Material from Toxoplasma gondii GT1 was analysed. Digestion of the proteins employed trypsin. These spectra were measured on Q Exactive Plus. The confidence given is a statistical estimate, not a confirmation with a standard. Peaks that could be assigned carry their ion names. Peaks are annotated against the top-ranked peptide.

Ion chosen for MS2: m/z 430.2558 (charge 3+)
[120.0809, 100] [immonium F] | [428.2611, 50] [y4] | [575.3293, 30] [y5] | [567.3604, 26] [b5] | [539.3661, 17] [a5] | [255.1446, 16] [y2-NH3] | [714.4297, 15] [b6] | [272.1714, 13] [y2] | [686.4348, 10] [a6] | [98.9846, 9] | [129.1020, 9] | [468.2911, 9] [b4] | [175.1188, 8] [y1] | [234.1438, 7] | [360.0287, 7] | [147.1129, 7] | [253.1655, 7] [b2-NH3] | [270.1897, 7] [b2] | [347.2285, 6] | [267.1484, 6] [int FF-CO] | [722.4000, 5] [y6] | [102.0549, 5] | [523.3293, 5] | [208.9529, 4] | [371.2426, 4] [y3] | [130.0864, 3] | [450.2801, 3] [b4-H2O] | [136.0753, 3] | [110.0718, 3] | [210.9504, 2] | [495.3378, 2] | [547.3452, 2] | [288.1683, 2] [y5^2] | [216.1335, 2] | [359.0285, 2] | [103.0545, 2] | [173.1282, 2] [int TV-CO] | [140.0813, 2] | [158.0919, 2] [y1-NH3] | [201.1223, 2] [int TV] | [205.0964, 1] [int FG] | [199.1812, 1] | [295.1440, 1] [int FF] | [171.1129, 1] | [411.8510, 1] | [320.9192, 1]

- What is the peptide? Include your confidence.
  LRPTVFFGVPR
Assignment confidence: 99%

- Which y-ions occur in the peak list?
  y1, y2, y3, y4, y5 and y6.

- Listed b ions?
  b2, b4, b5 and b6.